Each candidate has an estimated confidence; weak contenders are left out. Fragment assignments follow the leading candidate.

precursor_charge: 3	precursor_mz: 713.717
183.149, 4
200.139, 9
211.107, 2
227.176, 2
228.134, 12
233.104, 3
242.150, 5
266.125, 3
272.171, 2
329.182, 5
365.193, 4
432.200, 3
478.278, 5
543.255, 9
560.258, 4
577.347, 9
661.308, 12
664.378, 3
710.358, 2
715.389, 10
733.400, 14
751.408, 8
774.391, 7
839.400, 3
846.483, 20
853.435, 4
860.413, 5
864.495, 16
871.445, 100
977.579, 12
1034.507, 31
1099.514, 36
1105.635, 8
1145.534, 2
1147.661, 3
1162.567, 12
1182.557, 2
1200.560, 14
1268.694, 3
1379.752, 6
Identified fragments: {"int LL": 227.176, "int LQ": 242.150, "b3": 266.125, "y2": 272.171, "b4": 365.193, "y3": 432.200, "b5": 478.278, "y4": 560.258, "b6": 577.347, "y5": 661.308, "b7": 664.378, "b8-H2O": 733.400, "b8": 751.408, "y6": 774.391, "b9-H2O": 846.483, "y7-H2O": 853.435, "b9": 864.495, "y7": 871.445, "b10": 977.579, "y8": 1034.507, "b11": 1105.635, "y9-NH3": 1145.534, "y9": 1162.567, "b12": 1268.694}
Potential peptides: {"GHAVLVSSLLQYPLTQC[+57.0215]PR": "confident"}
Molecular formula: C95H155N27O27S
Calculated monoisotopic mass: 2138.1306 Da
Share of listed intensity explained: 70%
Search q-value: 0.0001

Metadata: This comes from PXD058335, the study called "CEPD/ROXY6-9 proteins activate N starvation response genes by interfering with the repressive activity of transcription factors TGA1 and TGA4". The sample derives from Arabidopsis thaliana. Experimental condition: strain: Col-0; material: root; treatment: biotin 150 µM, 1 h; extract: streptavidin pull-down of biotinylated proteins. Proteins were subjected to digestion with trypsin. Recorded on Q Exactive HF. Multiply charged fragments may be listed at their singly charged m/z, since the data were charge-deconvoluted.